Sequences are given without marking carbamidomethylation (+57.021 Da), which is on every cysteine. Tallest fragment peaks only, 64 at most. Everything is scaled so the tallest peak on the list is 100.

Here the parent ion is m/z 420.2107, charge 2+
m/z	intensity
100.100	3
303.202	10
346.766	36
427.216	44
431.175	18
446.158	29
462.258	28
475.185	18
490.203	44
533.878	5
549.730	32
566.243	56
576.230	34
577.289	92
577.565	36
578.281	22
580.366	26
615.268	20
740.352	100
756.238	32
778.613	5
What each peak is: 577.289: y5, 740.352: y6, 578.281: b5, 431.175: int SDLD
Leading candidate: VYSDLDK, probability 0.90
Theoretical neutral mass: 838.4072 Da
Bonds covered: 3 of 6
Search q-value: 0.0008
Protein match: Phospholipid/cholesterol/gamma-HCH transport system ATP-binding protein (SAMN05444388_103436, A0A1M5LER4)
Residues: 64-70
Organism: Flavobacterium johnsoniae
Measured neutral mass: 838.407 Da

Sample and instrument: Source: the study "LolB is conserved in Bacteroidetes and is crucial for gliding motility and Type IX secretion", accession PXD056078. Sample organism: Flavobacterium johnsoniae. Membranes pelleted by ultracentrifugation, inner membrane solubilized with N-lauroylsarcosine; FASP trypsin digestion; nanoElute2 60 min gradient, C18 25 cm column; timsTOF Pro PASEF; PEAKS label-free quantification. Digestion: trypsin. Data were collected on timsTOF Pro.